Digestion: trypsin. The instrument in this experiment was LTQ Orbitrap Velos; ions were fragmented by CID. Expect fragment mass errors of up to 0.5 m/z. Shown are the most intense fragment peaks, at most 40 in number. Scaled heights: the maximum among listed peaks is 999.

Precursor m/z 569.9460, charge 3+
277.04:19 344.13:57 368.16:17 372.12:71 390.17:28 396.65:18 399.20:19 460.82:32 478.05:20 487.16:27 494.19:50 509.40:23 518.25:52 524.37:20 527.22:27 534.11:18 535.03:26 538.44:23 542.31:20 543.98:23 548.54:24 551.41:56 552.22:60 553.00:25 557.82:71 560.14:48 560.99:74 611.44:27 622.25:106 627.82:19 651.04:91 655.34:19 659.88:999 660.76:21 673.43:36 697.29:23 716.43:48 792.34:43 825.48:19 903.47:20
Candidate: EFIPSVDQGLQEAM(ox)K
Estimated probability: 99%
PTMs: oxidation on M14; Calculated mass: 1706.8185 Da; Precursor error: -1.4 ppm; Explained intensity: 65%; Cleavages seen: 8 of 14; Measured neutral mass: 1706.816 Da
Labelled peaks: 372.12: b3-H2O | 390.17: b3 | 460.82: y8²⁺ | 494.19: y4 | 518.25: y9²⁺ | 611.44: y11²⁺ | 622.25: y5 | 651.04: y12-H2O²⁺ | 659.88: y12²⁺ | 673.43: b6 | 716.43: y13²⁺ | 792.34: y7